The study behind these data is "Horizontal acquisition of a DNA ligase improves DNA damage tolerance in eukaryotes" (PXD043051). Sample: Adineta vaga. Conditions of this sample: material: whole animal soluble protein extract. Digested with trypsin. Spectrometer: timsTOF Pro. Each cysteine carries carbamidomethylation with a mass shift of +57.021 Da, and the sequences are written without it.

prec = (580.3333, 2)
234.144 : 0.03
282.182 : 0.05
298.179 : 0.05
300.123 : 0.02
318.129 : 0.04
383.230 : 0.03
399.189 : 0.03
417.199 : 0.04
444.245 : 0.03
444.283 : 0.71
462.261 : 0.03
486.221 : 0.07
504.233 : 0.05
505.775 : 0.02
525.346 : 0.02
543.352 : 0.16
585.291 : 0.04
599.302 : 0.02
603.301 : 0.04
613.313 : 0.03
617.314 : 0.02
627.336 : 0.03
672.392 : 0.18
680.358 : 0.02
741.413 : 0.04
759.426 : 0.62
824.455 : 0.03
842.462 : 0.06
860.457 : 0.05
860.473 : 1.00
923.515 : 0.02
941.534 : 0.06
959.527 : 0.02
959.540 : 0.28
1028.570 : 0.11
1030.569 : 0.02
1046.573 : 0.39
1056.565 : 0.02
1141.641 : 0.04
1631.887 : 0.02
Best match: ISVTSEVPLSK
Match confidence: high, 99%
Modified residues: none; Molecular formula: C51H90N12O18; Matched intensity: 85%; Observed mass: 1158.652 Da; Residues the ladder does not order: P8-L9, S10-K11
Fragment annotation:
  234.14 y2
  282.18 b3-18
  318.13 TSE internal
  383.23 b4-18
  417.20 VTSE internal
  444.28 y4
  543.35 y5
  599.30 b6-18
  617.31 b6
  672.39 y6
  741.41 y7-18
  759.43 y7
  842.46 y8-18
  860.47 y8
  941.53 y9-18
  959.54 y9
  1028.57 y10-18
  1046.57 y10